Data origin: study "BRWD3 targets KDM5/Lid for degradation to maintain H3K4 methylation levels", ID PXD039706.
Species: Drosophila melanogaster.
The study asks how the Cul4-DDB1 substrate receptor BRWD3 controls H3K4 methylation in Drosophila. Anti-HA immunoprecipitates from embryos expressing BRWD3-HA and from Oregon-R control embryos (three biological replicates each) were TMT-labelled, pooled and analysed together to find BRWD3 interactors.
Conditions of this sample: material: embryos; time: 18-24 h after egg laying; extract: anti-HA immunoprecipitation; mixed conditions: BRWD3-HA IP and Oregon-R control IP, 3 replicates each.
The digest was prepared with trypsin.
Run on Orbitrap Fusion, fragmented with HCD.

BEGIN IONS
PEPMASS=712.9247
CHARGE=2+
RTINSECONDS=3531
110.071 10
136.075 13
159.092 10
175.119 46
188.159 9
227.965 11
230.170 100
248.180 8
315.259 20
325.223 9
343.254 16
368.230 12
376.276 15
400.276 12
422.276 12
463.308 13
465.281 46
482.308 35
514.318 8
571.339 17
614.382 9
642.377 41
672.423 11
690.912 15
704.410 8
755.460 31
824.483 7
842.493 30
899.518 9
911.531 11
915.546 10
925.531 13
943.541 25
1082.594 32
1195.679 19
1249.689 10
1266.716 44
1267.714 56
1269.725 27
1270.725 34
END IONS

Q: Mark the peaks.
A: 175.119 [y1 +R], 482.308 [y4 +PPI], 911.531 [y9], 1082.594 [y11 +GN], 343.254 [b1 +[TMT6plex]-L], 400.276 [b2 +G], 514.318 [b3 +N], 571.339 [b4 +G], 642.377 [b5 +A], 755.460 [b6 +L], 842.493 [b7 +S], 943.541 [b8 +T], 368.230 [y3-NH3], 465.281 [y4-NH3], 824.483 [b7-H2O], 925.531 [b8-H2O], 315.259 [a1], 614.382 [a5], 915.546 [a8], 704.410 [prec-NH3²⁺], 230.170 [whole tag]

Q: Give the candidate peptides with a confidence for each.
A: [TMT6plex]-LGNGALSTPPIR [99%]

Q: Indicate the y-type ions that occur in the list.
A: y1, y4, y9 and y11.

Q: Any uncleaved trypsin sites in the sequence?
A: The peptide contains none.

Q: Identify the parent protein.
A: Protein sidekick (sdk, O97394), residues 1355 to 1366 (shared; other genes: 1).

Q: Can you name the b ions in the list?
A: b1, b2, b3, b4, b5, b6, b7 and b8.